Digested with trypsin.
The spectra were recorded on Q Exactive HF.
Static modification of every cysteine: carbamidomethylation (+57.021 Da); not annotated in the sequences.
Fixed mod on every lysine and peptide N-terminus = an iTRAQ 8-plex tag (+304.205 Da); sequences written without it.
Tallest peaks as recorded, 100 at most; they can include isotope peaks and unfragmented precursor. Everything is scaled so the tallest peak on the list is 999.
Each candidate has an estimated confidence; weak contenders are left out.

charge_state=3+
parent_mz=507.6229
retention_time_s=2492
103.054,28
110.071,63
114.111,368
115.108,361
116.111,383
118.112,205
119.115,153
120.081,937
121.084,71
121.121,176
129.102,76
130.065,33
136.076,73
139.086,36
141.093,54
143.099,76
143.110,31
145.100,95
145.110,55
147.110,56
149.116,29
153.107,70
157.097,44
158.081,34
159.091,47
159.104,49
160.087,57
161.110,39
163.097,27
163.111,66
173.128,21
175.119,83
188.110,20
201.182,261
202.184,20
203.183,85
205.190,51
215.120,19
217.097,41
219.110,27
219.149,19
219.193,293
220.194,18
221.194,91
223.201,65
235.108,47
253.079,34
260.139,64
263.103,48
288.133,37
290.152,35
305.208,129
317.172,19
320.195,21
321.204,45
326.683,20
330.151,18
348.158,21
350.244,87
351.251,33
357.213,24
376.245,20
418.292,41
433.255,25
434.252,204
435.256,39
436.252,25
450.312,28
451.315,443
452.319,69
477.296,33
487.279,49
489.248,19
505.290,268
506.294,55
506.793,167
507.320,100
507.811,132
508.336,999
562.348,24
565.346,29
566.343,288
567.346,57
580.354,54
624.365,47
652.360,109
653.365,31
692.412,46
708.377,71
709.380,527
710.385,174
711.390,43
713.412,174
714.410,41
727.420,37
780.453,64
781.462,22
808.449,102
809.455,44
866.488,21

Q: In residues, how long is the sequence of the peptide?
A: Peptide length = 8 residues.

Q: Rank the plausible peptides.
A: {"EAFGVFDK": "99%"}

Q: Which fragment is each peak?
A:
ion	m/z
y1	451.315
y2	566.343
y3	713.412
y3++	357.213
b1	434.252
b2	505.290
b3	652.360
b4	709.380
b5	808.449
b2-H2O	487.279
a2	477.296
a3	624.365
a5	780.453
reporter	114.111
reporter	115.108
reporter	116.111
reporter	118.112
reporter	119.115
reporter	121.121
b1 iso1	435.256
y1 iso1	452.319
b2 iso1	506.294
y2 iso1	567.346
b3 iso1	653.365
b4 iso1	710.385
b4 iso2	711.390
y3 iso1	714.410
a5 iso1	781.462
b5 iso1	809.455